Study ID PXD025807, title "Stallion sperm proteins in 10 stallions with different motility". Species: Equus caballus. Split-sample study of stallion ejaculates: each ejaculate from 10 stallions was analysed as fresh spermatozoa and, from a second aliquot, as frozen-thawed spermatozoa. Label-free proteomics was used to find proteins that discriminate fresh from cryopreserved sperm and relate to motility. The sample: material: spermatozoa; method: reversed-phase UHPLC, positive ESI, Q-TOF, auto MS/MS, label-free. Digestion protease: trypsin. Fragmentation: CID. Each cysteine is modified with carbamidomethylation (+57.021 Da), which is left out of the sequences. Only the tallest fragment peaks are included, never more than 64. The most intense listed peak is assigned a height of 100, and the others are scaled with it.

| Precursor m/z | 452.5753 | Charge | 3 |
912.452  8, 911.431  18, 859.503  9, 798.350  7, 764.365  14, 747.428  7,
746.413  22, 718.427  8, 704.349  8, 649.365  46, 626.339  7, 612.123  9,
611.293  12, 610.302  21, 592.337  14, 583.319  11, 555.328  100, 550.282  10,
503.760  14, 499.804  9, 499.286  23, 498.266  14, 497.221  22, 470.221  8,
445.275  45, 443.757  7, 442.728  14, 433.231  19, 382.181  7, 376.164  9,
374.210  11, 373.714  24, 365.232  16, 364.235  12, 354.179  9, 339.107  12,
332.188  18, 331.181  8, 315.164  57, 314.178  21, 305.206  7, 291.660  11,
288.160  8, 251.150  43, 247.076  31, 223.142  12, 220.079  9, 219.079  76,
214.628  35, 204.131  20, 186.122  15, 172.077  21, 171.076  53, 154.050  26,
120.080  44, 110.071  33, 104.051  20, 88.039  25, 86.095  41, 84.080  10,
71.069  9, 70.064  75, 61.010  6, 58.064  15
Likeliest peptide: DMLHLPGFLQGK
Est. probability: 99%
Modified residues: none
Elemental formula: C62H98N16O16S
Intensity explained: 69%
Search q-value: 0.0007
Protein: Transmembrane protein 190 (TMEM190, A0A3Q2HJ43)
Residues: 108-119
Precursor neutral mass: 1354.704 Da
Fragment annotation: 204.131 y2 +GK | 332.188 y3 +Q | 445.275 y4 +L | 223.142 y4^2+ | 592.337 y5 +F | 649.365 y6 +G | 746.413 y7 +P | 373.714 y7^2+ | 859.503 y8 +L | 555.328 y10^2+ +LH | 247.076 b2 +DM | 497.221 b4 +LH | 610.302 b5 +L | 354.179 b6^2+ +P | 764.365 b7 +G | 911.431 b8 +F | 186.122 y2-18 | 315.164 y3-17 | 214.628 y4-17^2+ | 288.160 y5-17^2+ | 503.760 b9-18^2+ | 88.039 a1 | 219.079 a2 | 251.150 internal LH | 364.235 internal LHL | 70.064 imm. P | 84.080 imm. K-17 | 86.095 imm. L/I | 104.051 imm. M | 110.071 imm. H | 120.080 imm. F | 71.069 imm. P 13C